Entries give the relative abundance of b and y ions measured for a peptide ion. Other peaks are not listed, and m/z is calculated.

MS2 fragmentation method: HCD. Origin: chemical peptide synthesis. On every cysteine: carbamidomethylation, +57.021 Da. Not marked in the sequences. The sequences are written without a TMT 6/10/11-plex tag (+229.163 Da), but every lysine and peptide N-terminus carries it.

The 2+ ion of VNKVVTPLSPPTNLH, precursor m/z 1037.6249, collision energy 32
    156.077=31% [y1]
    269.161=9% [y2]
    329.239=5% [b1]
    383.204=7% [y3]
    443.282=2% [b2]
    581.304=13% [y5]
    655.434=11% [b8^2+]
    678.357=100% [y6]
    698.950=31% [b9^2+]
    765.389=16% [y7]
    800.539=10% [b3]
    846.527=7% [b12^2+]
    873.509=2% [y14^2+]
    899.608=18% [b4]
    903.548=27% [b13^2+]
    960.090=32% [b14^2+]
    975.526=16% [y9]
    998.676=32% [b5]
    1076.573=6% [y10]
    1099.724=48% [b6]
    1175.642=2% [y11]
    1309.861=22% [b8]
    1396.893=63% [b9]
    1919.173=2% [b14]

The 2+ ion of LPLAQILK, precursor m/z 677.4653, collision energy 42
    343.254=100% [b1]
    376.276=66% [y1]
    440.307=9% [b2]
    489.360=63% [y2]
    553.391=11% [b3]
    602.444=32% [y3]
    624.428=9% [b4]
    730.502=18% [y4]
    752.487=13% [b5]
    801.540=24% [y5]
    865.571=4% [b6]
    914.624=6% [y6]
    1011.676=58% [y7]

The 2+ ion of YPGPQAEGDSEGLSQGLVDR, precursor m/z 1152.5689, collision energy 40
    175.119=63% [y1]
    290.146=8% [y2]
    389.214=7% [y3]
    393.234=91% [b1]
    490.286=7% [b2]
    502.298=7% [y4]
    547.308=17% [b3]
    559.320=17% [y5]
    687.378=9% [y6]
    772.419=10% [b5]
    774.410=16% [y7]
    843.456=6% [b6]
    887.495=6% [y8]
    944.516=49% [y9]
    956.456=7% [y19^2+]
    972.499=8% [b7]
    1029.520=3% [b8]
    1073.559=11% [y10]
    1144.547=9% [b9]
    1160.591=100% [y11]
    1231.579=1% [b10]
    1275.618=8% [y12]
    1332.639=43% [y13]
    1360.622=2% [b11]
    1417.643=5% [b12]
    1461.682=18% [y14]
    1532.719=22% [y15]
    1660.777=2% [y16]
    1757.830=6% [y17]
    1814.852=7% [y18]
    1911.904=23% [y19]

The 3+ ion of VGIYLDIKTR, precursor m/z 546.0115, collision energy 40
    175.119=65% [y1]
    276.167=8% [y2]
    329.239=24% [b1]
    373.758=100% [y4^2+]
    386.260=47% [b2]
    431.271=5% [y5^2+]
    499.344=61% [b3]
    569.345=8% [y7^2+]
    633.424=7% [y3]
    654.398=22% [y9^2+]
    662.407=42% [b4]
    680.934=9% [b8^2+]
    731.458=14% [b9^2+]
    746.509=15% [y4]
    775.492=8% [b5]
    861.536=12% [y5]
    890.518=49% [b6]
    974.620=11% [y6]
    1003.603=4% [b7]
    1137.683=15% [y7]
    1307.788=12% [y9]

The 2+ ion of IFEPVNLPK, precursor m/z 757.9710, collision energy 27
    343.254=58% [b1]
    473.328=92% [y2]
    490.323=25% [b2]
    586.413=8% [y3]
    619.365=100% [b3]
    700.456=17% [y4]
    815.486=17% [b5]
    896.577=92% [y6]
    929.529=17% [b6]
    1025.619=17% [y7]
    1042.613=33% [b7]
    1172.688=33% [y8]

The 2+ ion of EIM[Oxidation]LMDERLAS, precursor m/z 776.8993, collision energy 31
    359.213=18% [b1]
    446.272=12% [y4]
    472.297=15% [b2]
    575.315=100% [y5]
    619.332=6% [b3]
    632.317=9% [b8^2+]
    688.859=3% [b9^2+]
    724.378=12% [b10^2+]
    732.416=6% [b4]
    821.382=6% [y7]
    863.457=6% [b5]
    934.466=6% [y8]
    978.484=30% [b6]
    1194.586=3% [y10]